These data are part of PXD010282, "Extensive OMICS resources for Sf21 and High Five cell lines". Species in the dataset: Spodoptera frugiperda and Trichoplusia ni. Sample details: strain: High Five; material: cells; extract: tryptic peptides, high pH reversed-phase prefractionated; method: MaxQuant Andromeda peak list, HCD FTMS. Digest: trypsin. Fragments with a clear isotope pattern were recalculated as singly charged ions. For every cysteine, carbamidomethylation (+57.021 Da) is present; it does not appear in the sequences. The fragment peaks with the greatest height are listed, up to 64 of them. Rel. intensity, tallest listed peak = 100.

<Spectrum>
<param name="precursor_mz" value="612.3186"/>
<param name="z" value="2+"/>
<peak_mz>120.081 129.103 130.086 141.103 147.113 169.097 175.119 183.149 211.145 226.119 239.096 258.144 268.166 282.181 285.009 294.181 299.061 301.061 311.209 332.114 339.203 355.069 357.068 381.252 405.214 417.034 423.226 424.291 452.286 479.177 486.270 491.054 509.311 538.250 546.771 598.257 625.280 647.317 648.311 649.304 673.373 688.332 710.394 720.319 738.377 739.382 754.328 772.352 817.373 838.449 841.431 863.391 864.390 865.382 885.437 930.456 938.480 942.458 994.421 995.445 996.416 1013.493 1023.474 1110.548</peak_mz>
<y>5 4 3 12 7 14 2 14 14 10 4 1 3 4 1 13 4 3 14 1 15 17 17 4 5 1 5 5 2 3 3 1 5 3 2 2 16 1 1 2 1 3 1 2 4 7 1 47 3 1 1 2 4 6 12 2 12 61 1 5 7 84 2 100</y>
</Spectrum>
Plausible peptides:
  LPAGIFSDEFK | 99%
Modifications: none
Molecular formula: C58H86N12O17
Error: -0.6 ppm
Backbone bonds with an ion: 10 of 10
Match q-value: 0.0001
Observed mass: 1222.623 Da
Labelled peaks:
1110.548	y10
1013.493	y9
942.458	y8
772.352	y6
625.280	y5
339.203	b4
211.145	b2
169.097	internal PA
183.149	a2
311.209	a4
294.181	y2
885.437	y7
141.103	internal PA-CO
226.119	internal PAG
147.113	y1
423.226	y3
405.214	y3-H2O
424.291	a5
120.081	imm. F
129.103	y1-H2O
282.181	b3
538.250	y4
479.177	internal FSDE
130.086	y1-NH3
486.270	internal PAGIF
452.286	b5
930.456	b9
546.771	y10-H2O(2+)